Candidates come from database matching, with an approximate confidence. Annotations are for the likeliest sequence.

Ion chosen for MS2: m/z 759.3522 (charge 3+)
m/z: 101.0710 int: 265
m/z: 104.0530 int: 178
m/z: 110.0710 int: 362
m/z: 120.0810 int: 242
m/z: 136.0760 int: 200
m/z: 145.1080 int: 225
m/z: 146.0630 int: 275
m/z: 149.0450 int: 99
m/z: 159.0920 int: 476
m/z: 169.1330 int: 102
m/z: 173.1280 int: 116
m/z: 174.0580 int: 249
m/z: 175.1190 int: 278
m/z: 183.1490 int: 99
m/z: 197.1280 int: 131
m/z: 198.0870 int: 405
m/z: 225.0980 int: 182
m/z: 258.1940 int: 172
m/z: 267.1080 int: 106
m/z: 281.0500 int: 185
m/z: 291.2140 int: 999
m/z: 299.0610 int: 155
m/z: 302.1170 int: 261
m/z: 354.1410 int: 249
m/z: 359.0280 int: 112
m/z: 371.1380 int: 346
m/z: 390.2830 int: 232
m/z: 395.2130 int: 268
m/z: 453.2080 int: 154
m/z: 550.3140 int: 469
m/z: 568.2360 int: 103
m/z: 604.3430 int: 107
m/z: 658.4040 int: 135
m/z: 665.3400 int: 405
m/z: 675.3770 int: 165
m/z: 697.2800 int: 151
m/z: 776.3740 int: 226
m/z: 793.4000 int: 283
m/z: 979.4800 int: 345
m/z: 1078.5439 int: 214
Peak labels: y1 (291.2140), y2 (390.2830), y3 (550.3140), y4 (665.3400), y5 (793.4000), y6 (979.4800), y7 (1078.5439), b1 (174.0580), b2 (302.1170), y5-NH3 (776.3740), b3-H2O (371.1380), a1 (146.0630), internal SH (225.0980), internal HE (267.1080), internal SHE (354.1410), internal VSHE (453.2080), imm(Q) (101.0710), imm(M) (104.0530), imm(H) (110.0710), imm(W) (159.0920), tag ion (145.1080)
Best match: (ac)-MQSIEDVSHEVWQDC(cam)VK(itraq4) (very high, 99%)
Formula: C94[13C]3H150N25[15N]O33S2
Share of listed intensity explained: 67%
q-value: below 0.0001
From protein: Profilin (Pfn5, A0A1B0GT24)
Location: 1-17
Residues the ladder does not order: S3-E10

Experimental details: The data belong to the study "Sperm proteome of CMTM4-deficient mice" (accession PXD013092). The sample was obtained from Mus musculus. Sample conditions: material: sperm; itraq mix: Cmtm4 knockout and wild type. Proteins were subjected to digestion with trypsin. Spectrometer: Q Exactive.